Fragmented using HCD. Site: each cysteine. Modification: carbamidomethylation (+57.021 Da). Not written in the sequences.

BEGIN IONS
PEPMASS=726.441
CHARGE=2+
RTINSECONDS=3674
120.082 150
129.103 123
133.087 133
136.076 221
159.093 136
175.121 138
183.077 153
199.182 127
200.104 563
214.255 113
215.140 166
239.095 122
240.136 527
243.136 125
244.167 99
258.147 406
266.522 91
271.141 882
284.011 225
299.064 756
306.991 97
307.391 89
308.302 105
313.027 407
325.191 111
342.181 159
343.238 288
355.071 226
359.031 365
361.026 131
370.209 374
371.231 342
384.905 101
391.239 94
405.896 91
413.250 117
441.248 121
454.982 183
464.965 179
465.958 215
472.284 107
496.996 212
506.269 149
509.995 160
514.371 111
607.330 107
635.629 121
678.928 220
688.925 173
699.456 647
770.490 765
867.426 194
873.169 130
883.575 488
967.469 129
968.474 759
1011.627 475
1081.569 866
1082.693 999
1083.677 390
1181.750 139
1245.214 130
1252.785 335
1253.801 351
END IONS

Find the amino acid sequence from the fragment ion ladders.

A neutral mass of 1450.867 Da follows from the precursor at m/z 726.441 with charge 2+.

The y-ion series, read from the C-terminus, with a start of 19.018 (water plus a proton):
y1 175.121: +156.103 = R
y ion 514.371: +339.250 = residues left unassigned
y ion 699.456: +185.085 = maybe A + N, or G + Q; order not shown
y ion 770.490: +71.034 = A
y ion 883.575: +113.085 = L/I
y ion 1011.627: +128.052 = Q
y ion 1181.750: +170.123 = maybe A + V, or G + L/I; order not shown
y ion 1252.785: +71.035 = A
Mass difference, last y ion to MH+: 199.09 = maybe A + Q; order not shown

b series read N-terminus first; origin at a proton (1.007):
b2 200.104: +199.097 = maybe A + Q; order not shown
b3 271.141: +71.037 = A
b4 370.209: +99.068 = V
b5 441.248: +71.039 = A

Reading, N- to C-terminus: (199.097 Da)AVAQLA(185.085 Da)(339.250 Da)R (unresolved stretches are given as masses). L is written for L/I.

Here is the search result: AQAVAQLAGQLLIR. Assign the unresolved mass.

The gap of 199.097 is AQ, calculated 199.096.
The gap of 185.085 is GQ, calculated 185.080.
The gap of 339.250 is LLI, calculated 339.252.
Calculated mass 1450.862 Da; observed 1450.867 Da.

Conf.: very strong
Explained peaks:
b3	271.141
y7	770.490
y6	699.456
b2	200.104
y8	883.575
y9	1011.627
b4	370.209
y12	1252.785
b2-17	183.077
y11	1181.750
y1	175.121
b5	441.248
a5	413.250
y4	514.371